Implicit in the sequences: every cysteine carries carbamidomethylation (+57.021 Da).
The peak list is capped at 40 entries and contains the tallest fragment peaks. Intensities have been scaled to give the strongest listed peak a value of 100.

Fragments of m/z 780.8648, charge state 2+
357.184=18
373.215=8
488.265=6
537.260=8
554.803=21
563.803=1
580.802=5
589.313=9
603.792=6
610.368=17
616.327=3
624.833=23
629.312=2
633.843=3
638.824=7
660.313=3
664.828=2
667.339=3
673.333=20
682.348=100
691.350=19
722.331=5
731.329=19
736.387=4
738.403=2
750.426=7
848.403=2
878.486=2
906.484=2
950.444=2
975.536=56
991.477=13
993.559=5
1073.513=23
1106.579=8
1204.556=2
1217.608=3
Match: VEQMPQAS(ph)PGLAPR
Assignment confidence: 0.99
PTMs: phosphorylation on S8 | Elemental formula: C63H106N19O23PS | Calculated monoisotopic mass: 1559.7167 Da | Backbone bonds with an ion: 5 of 13 | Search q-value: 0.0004 | Order not shown by the fragments: E2-Q3, P5-Q6, A7-S8, P9-R14
Matched peaks:
357.184=18 = unassigned
373.215=8 = unassigned
488.265=6 = unassigned
537.260=8 = y10^2
554.803=21 = unassigned
563.803=1 = unassigned
580.802=5 = unassigned
589.313=9 = unassigned
603.792=6 = unassigned
610.368=17 = y6
616.327=3 = unassigned
624.833=23 = unassigned
629.312=2 = unassigned
633.843=3 = unassigned
638.824=7 = unassigned
660.313=3 = unassigned
664.828=2 = unassigned
667.339=3 = unassigned
673.333=20 = unassigned
682.348=100 = y13-H3PO4^2
691.350=19 = unassigned
722.331=5 = y13-H2O^2
731.329=19 = y13^2
736.387=4 = unassigned
738.403=2 = unassigned
750.426=7 = y8-H3PO4
848.403=2 = y8
878.486=2 = y9-H3PO4
906.484=2 = unassigned
950.444=2 = b9-H3PO4
975.536=56 = y10-H3PO4
991.477=13 = unassigned
993.559=5 = unassigned
1073.513=23 = y10
1106.579=8 = y11-H3PO4
1204.556=2 = y11
1217.608=3 = unassigned

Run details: Derived from Homo sapiens. The proteins had been digested by trypsin. The peptides were measured on Q Exactive.